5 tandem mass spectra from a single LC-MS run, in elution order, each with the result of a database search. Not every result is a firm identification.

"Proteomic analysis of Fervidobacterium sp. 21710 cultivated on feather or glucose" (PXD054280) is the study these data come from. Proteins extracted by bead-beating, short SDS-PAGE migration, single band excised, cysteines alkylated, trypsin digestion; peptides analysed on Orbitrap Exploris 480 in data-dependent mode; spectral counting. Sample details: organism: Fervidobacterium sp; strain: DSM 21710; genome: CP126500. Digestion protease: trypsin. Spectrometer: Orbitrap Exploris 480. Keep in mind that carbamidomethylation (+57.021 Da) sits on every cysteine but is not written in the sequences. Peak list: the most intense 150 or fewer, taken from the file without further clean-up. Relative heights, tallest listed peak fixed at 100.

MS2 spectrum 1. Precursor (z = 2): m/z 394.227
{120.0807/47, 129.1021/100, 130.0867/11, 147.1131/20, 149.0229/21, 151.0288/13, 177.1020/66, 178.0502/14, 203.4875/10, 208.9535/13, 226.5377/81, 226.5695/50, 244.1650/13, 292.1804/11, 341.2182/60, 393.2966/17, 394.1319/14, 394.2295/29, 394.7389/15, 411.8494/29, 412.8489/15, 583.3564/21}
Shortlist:
* GFKNPPK, 98%
Modifications: none; Cleavages seen: 4 of 6; Residues whose order the peaks leave open: G1-F2, K3-N4
Peak annotations:
y(1)-H2O: 129.1021
a(2): 177.1020
y(3): 341.2182
imm F: 120.0807
precursor++: 394.2295
y(5): 583.3564
y(1): 147.1131
y(2): 244.1650
y(1)-NH3: 130.0867
y(5)++: 292.1804

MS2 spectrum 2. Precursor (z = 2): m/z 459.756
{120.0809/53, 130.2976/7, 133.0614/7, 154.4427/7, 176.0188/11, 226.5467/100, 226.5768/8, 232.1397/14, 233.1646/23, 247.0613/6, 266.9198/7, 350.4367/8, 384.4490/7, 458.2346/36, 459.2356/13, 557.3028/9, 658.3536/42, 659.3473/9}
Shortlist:
* LFTVPEGR, 75%
Peak annotations:
imm F: 120.0809
y(6): 658.3536
a(2): 233.1646
y(2): 232.1397
y(5): 557.3028

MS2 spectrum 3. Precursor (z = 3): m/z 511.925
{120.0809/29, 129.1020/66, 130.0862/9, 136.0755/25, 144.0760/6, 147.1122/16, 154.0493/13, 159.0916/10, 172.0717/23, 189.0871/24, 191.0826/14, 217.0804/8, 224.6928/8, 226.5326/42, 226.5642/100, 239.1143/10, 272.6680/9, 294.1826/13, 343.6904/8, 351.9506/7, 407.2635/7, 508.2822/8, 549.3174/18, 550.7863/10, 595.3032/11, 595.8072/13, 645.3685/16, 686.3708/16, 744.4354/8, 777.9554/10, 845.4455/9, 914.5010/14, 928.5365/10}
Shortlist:
* NGVYWEVHGGFLR, 90%
Modifications: none; Cleavages seen: 5 of 12; Residues whose order the peaks leave open: N1-G2, V3-Y4, E6-V7, G9-R13
Peak annotations:
imm F: 120.0809
imm Y: 136.0755
b(2): 172.0717
y(5): 549.3174
y(6): 686.3708
y(8): 914.5010
y(9)++: 550.7863
imm W: 159.0916
y(6)++: 343.6904
a(2): 144.0760

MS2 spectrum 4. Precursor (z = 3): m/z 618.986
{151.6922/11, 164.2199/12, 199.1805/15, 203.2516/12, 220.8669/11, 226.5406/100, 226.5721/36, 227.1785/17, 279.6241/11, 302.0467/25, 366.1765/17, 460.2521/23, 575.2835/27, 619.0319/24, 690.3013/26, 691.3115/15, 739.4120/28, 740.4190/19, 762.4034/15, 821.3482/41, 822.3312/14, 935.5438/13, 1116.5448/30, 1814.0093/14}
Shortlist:
* ILEVHFPVVMDDGRVE, 90%
Modifications: none; Cleavages seen: 7 of 15; Residues whose order the peaks leave open: E3-F6, P7-V8, G13-E16
Peak annotations:
y(7): 821.3482
y(10): 1116.5448
b(6): 739.4120
y(5): 575.2835
y(6): 690.3013
y(4): 460.2521
b(6) M+1: 740.4190
internal-EVH: 366.1765
b(2): 227.1785
a(2): 199.1805
b(8): 935.5438
y(5)-NH3++: 279.6241

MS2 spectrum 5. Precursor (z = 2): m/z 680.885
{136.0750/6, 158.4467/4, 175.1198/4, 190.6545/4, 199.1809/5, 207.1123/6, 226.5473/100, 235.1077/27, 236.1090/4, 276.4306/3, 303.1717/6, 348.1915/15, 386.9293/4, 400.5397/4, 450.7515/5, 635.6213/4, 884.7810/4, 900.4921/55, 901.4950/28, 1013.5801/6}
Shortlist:
* YAIIPETVLWR, 85%
Modifications: none; Cleavages seen: 4 of 10; Residues whose order the peaks leave open: Y1-A2, P5-W10
Peak annotations:
y(7): 900.4921
y(7) M+1: 901.4950
b(2): 235.1077
b(3): 348.1915
y(8): 1013.5801
a(2): 207.1123
imm Y: 136.0750
y(7)++: 450.7515
b(2) M+1: 236.1090
y(1): 175.1198